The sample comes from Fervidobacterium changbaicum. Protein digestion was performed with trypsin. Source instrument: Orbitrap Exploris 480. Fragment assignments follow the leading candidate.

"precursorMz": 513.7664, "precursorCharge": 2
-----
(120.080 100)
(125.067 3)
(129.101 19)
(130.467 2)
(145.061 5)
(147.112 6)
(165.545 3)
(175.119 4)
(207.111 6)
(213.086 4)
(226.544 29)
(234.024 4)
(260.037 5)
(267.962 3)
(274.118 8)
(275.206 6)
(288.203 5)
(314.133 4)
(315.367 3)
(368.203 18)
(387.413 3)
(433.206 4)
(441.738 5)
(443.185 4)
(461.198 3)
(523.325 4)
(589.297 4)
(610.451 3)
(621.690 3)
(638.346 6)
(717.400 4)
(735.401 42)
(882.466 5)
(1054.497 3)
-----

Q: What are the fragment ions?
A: Imm-F (120.080), y6 (735.401), y1-H2O (129.101), y6^2+ (368.203), b3-H2O (274.118), y2 (275.206), y5 (638.346), y1 (147.112), y7 (882.466), y7^2+ (441.738), b2 (145.061), internal PDTFK (589.297), internal PDT (314.133), y4 (523.325), internal PD (213.086), internal FPDT (461.198)

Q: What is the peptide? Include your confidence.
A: GSFPDTFKK - firm, 99%

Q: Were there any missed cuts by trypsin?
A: 1 missed, following K8.

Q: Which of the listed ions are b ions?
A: b2.

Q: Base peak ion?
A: At m/z 120.080 the ion is Imm-F, which denotes the immonium ion of phenylalanine.

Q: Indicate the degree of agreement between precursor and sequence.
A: A theoretical m/z of 513.7664 puts the error at 0.0 ppm.